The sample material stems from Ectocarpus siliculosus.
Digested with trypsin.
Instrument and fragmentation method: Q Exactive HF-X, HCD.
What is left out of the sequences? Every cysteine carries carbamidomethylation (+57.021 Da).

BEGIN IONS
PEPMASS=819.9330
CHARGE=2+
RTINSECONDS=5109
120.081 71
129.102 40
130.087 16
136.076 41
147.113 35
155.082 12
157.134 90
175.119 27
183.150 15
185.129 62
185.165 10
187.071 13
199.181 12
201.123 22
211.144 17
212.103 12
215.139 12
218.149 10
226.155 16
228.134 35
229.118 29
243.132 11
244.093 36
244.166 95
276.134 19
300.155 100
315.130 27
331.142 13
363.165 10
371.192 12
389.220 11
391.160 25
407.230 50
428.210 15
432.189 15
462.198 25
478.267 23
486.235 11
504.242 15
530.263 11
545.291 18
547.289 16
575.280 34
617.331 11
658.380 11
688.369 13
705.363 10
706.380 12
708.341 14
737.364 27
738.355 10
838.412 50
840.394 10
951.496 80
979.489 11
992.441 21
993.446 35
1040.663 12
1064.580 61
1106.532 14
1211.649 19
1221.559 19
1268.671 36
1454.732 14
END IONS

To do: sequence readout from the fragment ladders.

The precursor has m/z 819.9330 and charge 2+, which gives a neutral mass of 1637.851 Da.

For the y series, read from the C-terminus and start from water plus a proton (19.018):
y1 147.113: +128.095 = K
y2 244.166: +97.053 = P
y3 407.230: +163.064 = Y
y4 478.267: +71.037 = A
y6 737.364: +259.097 = a gap (could be C(+57.02) + V, or M + Q, in either order)
y7 838.412: +101.048 = T
y8 951.496: +113.084 = L/I
y9 1064.580: +113.084 = L/I
y10 1211.649: +147.069 = F
y11 1268.671: +57.022 = G
y ion 1454.732: +186.061 = a gap (could be W, or A + D, or E + G, in either order)
Delta mass, final y ion to intact peptide (MH+): 184.13 = a gap (could be A + L/I, in either order)

The b series goes from the N-terminus, and its starting value is a proton (1.007):
b2 185.129: +184.122 = a gap (could be A + L/I, in either order)
b3 300.155: +115.026 = D
b4 371.192: +71.037 = A
b5 428.210: +57.018 = G
b6 575.280: +147.070 = F
b7 688.369: +113.089 = L/I

Partial sequence: <gap 184.122>DAGFLLT<gap 259.097>AYPK. I and L are not distinguished.

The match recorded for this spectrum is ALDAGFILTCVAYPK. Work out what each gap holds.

184.122: AL, 184.121 by calculation
259.097: C[+57.0215]V, 259.099 by calculation
The whole peptide comes to 1637.849 Da, against 1637.851 measured.

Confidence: near certain
Ions assigned:
147.113	y1
244.166	y2
407.230	y3
478.267	y4
737.364	y6
838.412	y7
951.496	y8
1064.580	y9
1211.649	y10
1268.671	y11
1454.732	y13
185.129	b2
300.155	b3
371.192	b4
428.210	b5
575.280	b6
688.369	b7
129.102	y1-H2O
130.087	y1-NH3
226.155	y2-H2O
389.220	y3-H2O
157.134	a2
547.289	a6
187.071	internal-DA
201.123	internal-LD-CO
215.139	internal-LT
229.118	internal-LD
244.093	internal-DAG
276.134	internal-AGF
331.142	internal-CVA
391.160	internal-DAGF
432.189	internal-TCVA
120.081	immonium F
136.076	immonium Y